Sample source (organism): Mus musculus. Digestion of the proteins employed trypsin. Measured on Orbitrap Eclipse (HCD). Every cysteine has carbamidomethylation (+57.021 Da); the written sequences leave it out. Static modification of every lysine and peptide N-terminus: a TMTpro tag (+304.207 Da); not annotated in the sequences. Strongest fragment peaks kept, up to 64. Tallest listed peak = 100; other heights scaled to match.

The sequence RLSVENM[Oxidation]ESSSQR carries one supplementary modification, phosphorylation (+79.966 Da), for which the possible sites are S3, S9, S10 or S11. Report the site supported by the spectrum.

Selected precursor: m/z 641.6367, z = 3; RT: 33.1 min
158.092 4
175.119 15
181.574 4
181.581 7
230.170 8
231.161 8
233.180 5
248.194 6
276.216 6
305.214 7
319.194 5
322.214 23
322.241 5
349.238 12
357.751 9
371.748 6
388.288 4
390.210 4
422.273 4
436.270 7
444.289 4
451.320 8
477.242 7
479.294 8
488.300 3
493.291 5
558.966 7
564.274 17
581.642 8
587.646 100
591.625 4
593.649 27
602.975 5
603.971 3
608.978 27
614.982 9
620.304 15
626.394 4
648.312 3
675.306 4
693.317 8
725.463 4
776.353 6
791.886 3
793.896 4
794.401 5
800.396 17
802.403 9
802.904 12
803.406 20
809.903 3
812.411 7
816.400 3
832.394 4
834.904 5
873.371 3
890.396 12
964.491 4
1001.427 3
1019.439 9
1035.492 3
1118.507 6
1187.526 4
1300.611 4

S3 is the modified position, so the peptide reads RLS[Phospho]VENM[Oxidation]ESSSQR. Ion(s) y5 at 564.274 and y6 at 693.317: match for S3, no match for S9. Compatible with y4 at 477.242, y5 at 564.274 and y6 at 693.317: S3. Not compatible: S10. S3 accounts for y4 at 477.242, y5 at 564.274 and y6 at 693.317, which S11 cannot do.

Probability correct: 99%
Annotation:
158.092  y1-NH3
175.119  y1
231.161  b1(2+)
305.214  whole tag
322.214  b3-H3PO4(2+)
371.748  b4-H3PO4(2+)
390.210  y3
436.270  b5-H3PO4(2+)
477.242  y4
493.291  b6-H3PO4(2+)
564.274  y5
608.978  parent-H3PO4(3+)
620.304  parent-CH4SO(3+)
675.306  y6-H2O
693.317  y6
776.353  y7-CH4SO
890.396  y8-CH4SO
1019.439  y9-CH4SO
1118.507  y10-CH4SO